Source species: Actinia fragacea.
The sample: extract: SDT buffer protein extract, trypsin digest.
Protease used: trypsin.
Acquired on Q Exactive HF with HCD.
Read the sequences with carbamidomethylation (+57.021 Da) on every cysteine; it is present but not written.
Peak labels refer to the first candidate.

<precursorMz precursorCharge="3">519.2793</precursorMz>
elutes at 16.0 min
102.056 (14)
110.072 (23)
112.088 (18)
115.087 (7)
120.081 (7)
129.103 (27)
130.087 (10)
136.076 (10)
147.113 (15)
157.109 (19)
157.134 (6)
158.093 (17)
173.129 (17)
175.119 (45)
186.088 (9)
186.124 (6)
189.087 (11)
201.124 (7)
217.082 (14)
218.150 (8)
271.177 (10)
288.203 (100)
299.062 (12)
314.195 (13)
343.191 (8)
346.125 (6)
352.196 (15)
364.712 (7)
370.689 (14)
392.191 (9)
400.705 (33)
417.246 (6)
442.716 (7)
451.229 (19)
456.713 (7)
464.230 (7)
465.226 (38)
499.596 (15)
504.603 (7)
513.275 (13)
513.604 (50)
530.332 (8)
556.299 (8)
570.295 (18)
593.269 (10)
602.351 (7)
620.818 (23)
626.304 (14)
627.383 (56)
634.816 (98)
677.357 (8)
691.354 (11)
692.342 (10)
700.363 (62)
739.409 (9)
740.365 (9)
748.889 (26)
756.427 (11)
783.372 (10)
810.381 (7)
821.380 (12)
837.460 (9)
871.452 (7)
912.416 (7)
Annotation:
mz,ion
175.119,y1
288.203,y2
417.246,y3
530.332,y4
627.383,y5
314.195,y5^2
756.427,y6
871.452,y7
700.363,y12^2
343.191,b6^2
400.705,b7^2
465.226,b8^2
570.295,b10^2
634.816,b11^2
691.354,b12^2
157.109,y1-H2O
158.093,y1-NH3
271.177,y2-NH3
783.372,b7-NH3
392.191,b7-NH3^2
912.416,b8-NH3
456.713,b8-NH3^2
626.304,b11-NH3^2
513.275,p-H2O^3
513.604,p-NH3^3
189.087,ST internal
102.056,immonium E
112.088,immonium R-NH3
Hits:
#1 RPSSTRDEPLELR, probability 99%
Mods: none
Intensity explained: 63%
Bonds covered: 8 of 12
Measured neutral mass: 1554.816 Da